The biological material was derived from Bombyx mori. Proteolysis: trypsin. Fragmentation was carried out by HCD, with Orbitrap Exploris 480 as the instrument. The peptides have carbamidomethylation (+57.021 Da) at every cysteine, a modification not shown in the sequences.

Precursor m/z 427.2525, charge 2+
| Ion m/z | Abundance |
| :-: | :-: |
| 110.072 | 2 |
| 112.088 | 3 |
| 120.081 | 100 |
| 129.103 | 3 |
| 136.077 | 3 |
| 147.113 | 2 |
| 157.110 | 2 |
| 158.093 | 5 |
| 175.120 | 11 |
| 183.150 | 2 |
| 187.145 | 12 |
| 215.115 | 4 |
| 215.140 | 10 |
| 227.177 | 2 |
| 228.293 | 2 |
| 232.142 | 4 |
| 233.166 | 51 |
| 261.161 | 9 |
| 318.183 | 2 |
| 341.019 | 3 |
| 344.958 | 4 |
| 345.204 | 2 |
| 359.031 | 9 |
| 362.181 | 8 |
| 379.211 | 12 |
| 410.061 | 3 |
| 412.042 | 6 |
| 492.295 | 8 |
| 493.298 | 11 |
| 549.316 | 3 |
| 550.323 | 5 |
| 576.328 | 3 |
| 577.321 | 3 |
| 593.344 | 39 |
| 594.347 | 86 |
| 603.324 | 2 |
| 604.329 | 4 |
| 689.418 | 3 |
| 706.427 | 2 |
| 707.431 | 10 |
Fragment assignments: Imm-R-NH3 112.088; Imm-F 120.081; y1-H2O 157.110; y1-NH3 158.093; y1 175.120; int IT-CO 187.145; y2-NH3 215.115; int IT 215.140; y2 232.142; a2 233.166; b2 261.161; int LFG 318.183; y6-NH3++ 345.204; y3-NH3 362.181; y3 379.211; y4 492.295; y5 593.344; y6 706.427
Sequences that fit: {"FITLFGR": 0.99}
Calculated monoisotopic mass: 852.4858 Da | Mass error: +5.5 ppm | Intensity explained: 63% | Bond coverage: 6 of 6 | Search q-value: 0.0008 | Measured neutral mass: 852.490 Da | Order not fixed by the main ion series: none